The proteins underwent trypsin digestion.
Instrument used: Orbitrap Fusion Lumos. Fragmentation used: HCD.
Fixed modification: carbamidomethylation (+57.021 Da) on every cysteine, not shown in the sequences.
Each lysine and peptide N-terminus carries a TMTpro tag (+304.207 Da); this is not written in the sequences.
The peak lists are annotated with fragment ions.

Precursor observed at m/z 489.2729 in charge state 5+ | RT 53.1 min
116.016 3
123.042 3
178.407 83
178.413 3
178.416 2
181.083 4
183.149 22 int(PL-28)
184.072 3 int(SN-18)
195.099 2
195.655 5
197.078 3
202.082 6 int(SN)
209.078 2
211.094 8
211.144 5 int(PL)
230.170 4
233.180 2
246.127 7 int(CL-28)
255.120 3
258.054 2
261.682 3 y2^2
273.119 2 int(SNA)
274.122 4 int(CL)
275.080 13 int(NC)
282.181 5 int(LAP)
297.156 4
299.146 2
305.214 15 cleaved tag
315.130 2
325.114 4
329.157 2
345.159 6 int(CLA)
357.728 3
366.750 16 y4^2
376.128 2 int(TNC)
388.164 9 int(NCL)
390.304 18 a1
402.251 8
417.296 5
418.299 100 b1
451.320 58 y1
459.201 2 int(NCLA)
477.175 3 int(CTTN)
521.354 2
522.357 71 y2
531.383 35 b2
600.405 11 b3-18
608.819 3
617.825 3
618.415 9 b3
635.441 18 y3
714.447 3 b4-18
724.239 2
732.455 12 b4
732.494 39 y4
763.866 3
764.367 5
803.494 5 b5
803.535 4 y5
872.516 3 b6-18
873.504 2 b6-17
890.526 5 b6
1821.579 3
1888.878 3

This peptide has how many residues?
Number of residues: 17.

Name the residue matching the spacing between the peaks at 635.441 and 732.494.
The observed gap, 97.053, agrees with the residue mass of proline (P), 97.053.

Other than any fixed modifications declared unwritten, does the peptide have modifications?
None to report.

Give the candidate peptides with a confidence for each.
IISNASCTTNCLAPLAK
Confidence in the match: almost certain
Could also be: none

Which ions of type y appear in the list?
y1, y2, y3, y4 and y5.

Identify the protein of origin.
Glyceraldehyde-3-phosphate dehydrogenase (GAPDH, P04406), residues 146 to 162.

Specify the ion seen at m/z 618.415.
m/z: 618.415 | Ion: b3 | Description: the first 3 residues (IIS), charge 1+

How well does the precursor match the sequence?
Error +0.6 ppm vs. calculated m/z 489.2726.